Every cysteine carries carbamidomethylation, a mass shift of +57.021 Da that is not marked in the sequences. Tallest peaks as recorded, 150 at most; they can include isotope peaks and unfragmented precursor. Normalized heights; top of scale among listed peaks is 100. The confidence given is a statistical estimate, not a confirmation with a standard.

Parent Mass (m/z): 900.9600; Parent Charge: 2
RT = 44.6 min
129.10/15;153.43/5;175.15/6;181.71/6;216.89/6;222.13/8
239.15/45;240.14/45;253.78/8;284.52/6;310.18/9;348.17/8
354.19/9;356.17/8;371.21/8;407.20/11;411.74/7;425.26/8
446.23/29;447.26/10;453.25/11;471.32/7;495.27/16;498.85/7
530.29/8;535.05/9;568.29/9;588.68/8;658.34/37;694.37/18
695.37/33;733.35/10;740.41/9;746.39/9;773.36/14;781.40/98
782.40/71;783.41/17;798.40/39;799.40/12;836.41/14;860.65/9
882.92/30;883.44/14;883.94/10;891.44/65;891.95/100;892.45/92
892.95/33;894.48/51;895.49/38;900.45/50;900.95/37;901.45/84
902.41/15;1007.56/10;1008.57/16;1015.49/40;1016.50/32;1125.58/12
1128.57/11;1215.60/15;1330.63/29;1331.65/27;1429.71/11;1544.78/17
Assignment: KKN(deam)VDSILEDYANYK
ID confidence: probable
Other candidates: KKNVDSILEDYANYK selected as M+1 (unlikely)
Elemental formula: C80H125N19O28; Measured neutral mass: 1799.905 Da; Order not shown by the fragments: K1-N3, L8-E9, A12-N13, Y14-K15
Marked peaks, assuming the first: 891.95 is precursor-H2O^2 | 892.45 is precursor-H2O^2+i | 1015.49 is y8 | 658.34 is y5 | 892.95 is precursor-H2O^2+2i | 1016.50 is y8+i | 1330.63 is y11 | 495.27 is y4 | 129.10 is y1-H2O | 1215.60 is y10 | 773.36 is y6 | 1125.58 is b10-H2O | 1429.71 is y12 | 1128.57 is y9 | 407.20 is y3-NH3 | 310.18 is y2 | 746.39 is b13^2

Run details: Source organism: Homo sapiens. The data were collected using HCD fragmentation.